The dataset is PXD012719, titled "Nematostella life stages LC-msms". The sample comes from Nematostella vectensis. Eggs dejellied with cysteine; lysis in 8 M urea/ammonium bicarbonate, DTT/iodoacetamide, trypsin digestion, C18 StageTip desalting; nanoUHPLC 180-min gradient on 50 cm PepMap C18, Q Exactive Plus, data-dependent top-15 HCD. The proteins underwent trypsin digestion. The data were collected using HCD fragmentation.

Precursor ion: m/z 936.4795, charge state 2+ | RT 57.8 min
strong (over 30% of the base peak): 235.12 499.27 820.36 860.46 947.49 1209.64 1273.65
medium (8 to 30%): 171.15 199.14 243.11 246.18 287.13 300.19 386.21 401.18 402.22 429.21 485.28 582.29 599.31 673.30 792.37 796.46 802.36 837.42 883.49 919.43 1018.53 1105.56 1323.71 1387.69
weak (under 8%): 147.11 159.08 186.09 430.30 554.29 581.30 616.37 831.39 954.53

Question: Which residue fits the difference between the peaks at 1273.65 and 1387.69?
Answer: Taking the difference yields 114.04, in agreement with asparagine (N), residue mass 114.04.

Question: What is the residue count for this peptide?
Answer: Length: 19 residues.

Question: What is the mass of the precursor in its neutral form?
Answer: Neutral mass: 1870.944 Da; formula: (m/z − 1.00728) × 2.

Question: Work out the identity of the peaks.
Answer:
147.11  y1
246.18  y2
430.30  y4
616.37  y6
860.46  y8
947.49  y9
1018.53  y10
1105.56  y11
1273.65  y13
1387.69  y14
837.42  y17++
199.14  b2
300.19  b3
485.28  b5
599.31  b6
796.46  y8-CH4SO
883.49  y9-CH4SO
954.53  y10-CH4SO
1209.64  y13-CH4SO
581.30  b6-H2O
582.29  b6-NH3
171.15  a2
159.08  int TG
186.09  int GQ
243.11  int QN
287.13  int TGQ
386.21  int VTGQ
401.18  int TGQN

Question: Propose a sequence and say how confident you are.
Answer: VVTGQNPASASPM(+15.99)GEAIVK
How sure: high

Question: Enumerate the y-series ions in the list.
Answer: y1, y2, y4, y6, y8, y9, y10, y11, y13, y14 and y17.

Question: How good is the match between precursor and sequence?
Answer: From the calculated m/z, 936.4802, an error of -0.8 ppm follows.

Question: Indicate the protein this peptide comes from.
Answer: DJ-1/PfpI domain-containing protein (NEMVEDRAFT_v1g231045, A7SWG9), residues 198 to 216; it is shared, with other genes numbering 1.

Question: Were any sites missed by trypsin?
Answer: The peptide contains none.